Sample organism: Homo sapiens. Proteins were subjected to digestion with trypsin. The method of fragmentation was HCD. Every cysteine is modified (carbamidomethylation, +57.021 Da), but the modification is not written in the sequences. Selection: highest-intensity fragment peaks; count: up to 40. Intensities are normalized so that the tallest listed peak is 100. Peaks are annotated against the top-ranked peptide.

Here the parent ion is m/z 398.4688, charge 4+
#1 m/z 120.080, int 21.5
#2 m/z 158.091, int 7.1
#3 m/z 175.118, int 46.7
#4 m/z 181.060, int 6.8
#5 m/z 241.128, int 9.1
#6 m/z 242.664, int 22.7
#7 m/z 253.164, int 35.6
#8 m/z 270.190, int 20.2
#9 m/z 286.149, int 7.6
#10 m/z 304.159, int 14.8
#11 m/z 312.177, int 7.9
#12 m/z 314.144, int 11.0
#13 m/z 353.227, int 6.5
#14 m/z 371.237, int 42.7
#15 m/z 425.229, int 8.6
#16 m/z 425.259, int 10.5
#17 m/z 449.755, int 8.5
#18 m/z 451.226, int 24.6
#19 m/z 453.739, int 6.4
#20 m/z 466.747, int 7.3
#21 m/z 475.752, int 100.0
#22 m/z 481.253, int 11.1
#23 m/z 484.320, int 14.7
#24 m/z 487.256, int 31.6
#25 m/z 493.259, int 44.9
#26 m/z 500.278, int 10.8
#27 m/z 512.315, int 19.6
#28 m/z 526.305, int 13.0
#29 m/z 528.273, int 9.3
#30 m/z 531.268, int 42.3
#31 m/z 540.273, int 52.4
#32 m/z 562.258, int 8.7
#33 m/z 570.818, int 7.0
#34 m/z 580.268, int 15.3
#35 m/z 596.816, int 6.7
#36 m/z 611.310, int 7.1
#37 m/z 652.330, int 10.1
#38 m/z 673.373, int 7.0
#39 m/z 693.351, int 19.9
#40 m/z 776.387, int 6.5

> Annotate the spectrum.
475.752 y(7)++, 540.273 y(8)++, 175.118 y(1)+, 493.259 y(11)+++, 371.237 a(3)+, 531.268 y(8)-H2O++, 253.164 b(2)-NH3+, 451.226 y(3)+, 120.080 immonium F, 270.190 b(2)+, 693.351 y(5)+, 512.315 b(4)+, 580.268 y(4)+, 304.159 y(2)+, 484.320 a(4)+, 500.278 LETR internal, 652.330 y(10)-H2O++, 528.273 RELE internal, 562.258 y(4)-H2O+, 425.229 y(6)++, 449.755 b(7)++, 312.177 b(5)-H2O++, 286.149 y(2)-H2O+, 466.747 y(7)-H2O++, 158.091 y(1)-NH3+, 570.818 b(9)++, 596.816 y(9)++

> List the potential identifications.
* IRELETRLEFER: high

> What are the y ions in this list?
y1, y2, y3, y4, y5, y6, y7, y8, y9 and y11.

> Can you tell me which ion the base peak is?
m/z 475.752 = y(7)++; the last 7 residues (TRLEFER), charge 2+.